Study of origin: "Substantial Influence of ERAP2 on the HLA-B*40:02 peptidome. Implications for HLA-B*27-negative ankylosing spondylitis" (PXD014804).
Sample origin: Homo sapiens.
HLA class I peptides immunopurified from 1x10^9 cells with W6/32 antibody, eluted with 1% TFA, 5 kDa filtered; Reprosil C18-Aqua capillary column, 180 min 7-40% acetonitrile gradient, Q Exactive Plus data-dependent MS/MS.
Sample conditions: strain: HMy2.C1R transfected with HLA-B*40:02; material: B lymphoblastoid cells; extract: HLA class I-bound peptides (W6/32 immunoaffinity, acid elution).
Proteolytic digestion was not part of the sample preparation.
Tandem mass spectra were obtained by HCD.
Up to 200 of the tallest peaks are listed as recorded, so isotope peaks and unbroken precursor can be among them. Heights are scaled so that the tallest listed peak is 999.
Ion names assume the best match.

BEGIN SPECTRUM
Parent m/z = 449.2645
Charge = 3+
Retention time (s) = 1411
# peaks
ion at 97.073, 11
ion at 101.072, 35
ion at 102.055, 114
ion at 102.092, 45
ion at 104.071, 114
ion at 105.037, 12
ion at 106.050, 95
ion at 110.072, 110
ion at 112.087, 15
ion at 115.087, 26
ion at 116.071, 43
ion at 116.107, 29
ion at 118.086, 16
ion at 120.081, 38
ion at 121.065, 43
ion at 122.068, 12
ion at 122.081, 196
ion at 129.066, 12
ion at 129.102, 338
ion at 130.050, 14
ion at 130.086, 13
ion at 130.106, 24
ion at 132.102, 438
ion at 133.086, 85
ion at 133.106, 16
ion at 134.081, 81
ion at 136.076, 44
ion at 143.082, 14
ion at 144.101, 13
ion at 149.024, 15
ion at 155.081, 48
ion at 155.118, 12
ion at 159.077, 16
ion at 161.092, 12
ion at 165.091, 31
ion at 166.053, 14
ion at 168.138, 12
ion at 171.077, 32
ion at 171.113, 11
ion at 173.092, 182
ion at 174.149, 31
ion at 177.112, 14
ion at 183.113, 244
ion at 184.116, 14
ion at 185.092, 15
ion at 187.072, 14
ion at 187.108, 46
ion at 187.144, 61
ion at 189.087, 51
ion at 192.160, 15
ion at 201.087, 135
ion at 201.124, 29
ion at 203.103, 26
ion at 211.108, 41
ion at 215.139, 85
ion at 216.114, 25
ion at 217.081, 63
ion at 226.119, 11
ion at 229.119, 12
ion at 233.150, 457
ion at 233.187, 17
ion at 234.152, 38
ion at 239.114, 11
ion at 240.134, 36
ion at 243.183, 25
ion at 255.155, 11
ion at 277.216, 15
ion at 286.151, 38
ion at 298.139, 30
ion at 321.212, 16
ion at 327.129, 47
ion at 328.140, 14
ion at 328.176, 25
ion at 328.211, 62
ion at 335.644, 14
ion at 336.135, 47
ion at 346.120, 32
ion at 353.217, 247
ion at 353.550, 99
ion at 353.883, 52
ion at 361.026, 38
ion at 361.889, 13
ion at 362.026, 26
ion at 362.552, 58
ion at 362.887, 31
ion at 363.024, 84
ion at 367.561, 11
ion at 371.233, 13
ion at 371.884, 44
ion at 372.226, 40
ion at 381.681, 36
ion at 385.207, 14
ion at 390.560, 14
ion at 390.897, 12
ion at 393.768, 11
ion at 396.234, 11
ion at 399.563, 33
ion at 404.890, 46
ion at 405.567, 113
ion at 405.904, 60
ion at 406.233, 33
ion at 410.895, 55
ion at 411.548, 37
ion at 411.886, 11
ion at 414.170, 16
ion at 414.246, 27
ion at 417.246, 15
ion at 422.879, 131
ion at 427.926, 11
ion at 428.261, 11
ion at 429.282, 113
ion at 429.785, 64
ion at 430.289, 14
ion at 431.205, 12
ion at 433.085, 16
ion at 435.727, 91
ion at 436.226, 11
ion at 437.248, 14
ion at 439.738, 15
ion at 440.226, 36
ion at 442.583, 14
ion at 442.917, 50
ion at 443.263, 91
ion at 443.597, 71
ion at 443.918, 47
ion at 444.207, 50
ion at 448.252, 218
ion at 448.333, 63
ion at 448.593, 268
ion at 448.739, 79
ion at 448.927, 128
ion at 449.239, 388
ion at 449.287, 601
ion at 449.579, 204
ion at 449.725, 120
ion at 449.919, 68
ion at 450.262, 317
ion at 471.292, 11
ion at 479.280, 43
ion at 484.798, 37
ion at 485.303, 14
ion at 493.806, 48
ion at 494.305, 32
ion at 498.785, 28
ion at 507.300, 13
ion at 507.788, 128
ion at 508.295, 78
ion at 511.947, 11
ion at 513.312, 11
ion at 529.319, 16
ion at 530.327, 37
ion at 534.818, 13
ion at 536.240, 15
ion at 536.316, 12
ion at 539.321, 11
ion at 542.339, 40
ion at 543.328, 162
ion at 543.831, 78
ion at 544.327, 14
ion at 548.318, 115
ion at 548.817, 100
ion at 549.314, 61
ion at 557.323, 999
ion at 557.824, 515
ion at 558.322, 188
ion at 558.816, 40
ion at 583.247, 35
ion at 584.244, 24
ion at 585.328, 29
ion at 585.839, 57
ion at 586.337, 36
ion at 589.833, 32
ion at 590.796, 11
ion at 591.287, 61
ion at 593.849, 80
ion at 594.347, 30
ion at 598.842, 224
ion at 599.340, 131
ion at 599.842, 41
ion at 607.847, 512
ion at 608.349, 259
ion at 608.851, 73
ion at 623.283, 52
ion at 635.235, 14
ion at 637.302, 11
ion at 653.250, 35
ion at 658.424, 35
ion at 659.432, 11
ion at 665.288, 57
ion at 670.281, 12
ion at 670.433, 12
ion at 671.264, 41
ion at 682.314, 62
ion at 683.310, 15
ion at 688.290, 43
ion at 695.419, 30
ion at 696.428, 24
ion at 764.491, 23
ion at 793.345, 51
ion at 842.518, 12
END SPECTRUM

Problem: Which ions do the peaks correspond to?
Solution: 132.102 = y1 +L; 233.150 = y2 +T; 286.151 = b2 +RE; 414.246 = b3 +K; 542.339 = b4 +K; 670.433 = b5 +K; 842.518 = b7 +AT; 479.280 = b8++ +D; 507.788 = b9++ +G; 557.323 = b10++ +V; 607.847 = b11++ +T; 215.139 = y2-H2O; 396.234 = b3-H2O; 498.785 = b9-H2O++; 548.318 = b10-H2O++; 598.842 = b11-H2O++; 443.263 = p-H2O+++; 429.282 = int(KKAT); 102.055 = Imm-E; 112.087 = Imm-R-NH3; 133.106 = y1 isotope; 234.152 = y2 isotope; 430.289 = int(KKAT) isotope; 443.597 = p-H2O+++ isotope; 508.295 = b9++ isotope; 548.817 = b10-H2O++ isotope; 549.314 = b10-H2O++ 2nd isotope; 557.824 = b10++ isotope; 558.322 = b10++ 2nd isotope; 599.340 = b11-H2O++ isotope; 599.842 = b11-H2O++ 2nd isotope; 608.349 = b11++ isotope; 608.851 = b11++ 2nd isotope

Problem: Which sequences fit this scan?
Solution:
- REKKKATDGVTL, 0.99

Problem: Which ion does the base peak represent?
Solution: Peak at m/z 557.323, assigned b10++: the first 10 residues (REKKKATDGV), charge 2+.

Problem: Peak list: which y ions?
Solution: y1 and y2.